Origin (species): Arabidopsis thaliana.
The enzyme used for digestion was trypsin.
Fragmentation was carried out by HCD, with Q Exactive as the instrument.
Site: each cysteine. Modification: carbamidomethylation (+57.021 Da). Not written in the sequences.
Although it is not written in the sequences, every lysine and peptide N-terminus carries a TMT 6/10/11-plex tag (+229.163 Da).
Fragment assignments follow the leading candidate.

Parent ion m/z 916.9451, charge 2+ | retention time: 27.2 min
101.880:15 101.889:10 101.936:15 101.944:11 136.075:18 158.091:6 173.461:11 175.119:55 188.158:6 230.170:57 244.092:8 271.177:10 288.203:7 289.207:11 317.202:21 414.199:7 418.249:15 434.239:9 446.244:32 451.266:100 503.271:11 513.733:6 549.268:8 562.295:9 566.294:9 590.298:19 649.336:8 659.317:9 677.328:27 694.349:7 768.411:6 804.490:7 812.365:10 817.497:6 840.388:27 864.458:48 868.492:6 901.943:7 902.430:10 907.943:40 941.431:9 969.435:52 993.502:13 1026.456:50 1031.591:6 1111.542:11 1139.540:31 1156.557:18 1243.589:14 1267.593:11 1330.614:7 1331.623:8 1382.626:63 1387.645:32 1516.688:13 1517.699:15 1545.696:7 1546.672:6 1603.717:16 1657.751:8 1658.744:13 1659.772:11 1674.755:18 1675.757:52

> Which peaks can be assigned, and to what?
136.075: immonium Y | 158.091: y1-NH3 | 175.119: y1 | 230.170: cleaved tag | 244.092: int. QD | 271.177: y2-NH3 | 288.203: y2 | 289.207: a1 | 317.202: b1 | 414.199: int. GLQD | 418.249: a2 | 434.239: y3-NH3 | 446.244: b2 | 451.266: y3 | 503.271: b3 | 549.268: y4-NH3 | 566.294: y4 | 590.298: b4 | 649.336: a5 | 659.317: b5-H2O | 677.328: b5 | 694.349: y5 | 840.388: b6 | 864.458: y7 | 907.943: precursor-H2O++ | 969.435: b7 | 993.502: y8 | 1026.456: b8 | 1111.542: a9 | 1139.540: b9 | 1156.557: y9 | 1243.589: y10 | 1267.593: b10 | 1330.614: y11 | 1331.623: y11 13C | 1382.626: b11 | 1387.645: y12 | 1516.688: y13 | 1517.699: a12 | 1545.696: b12

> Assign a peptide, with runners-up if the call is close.
1. SEGSSYEGLQDYLR, probability 99%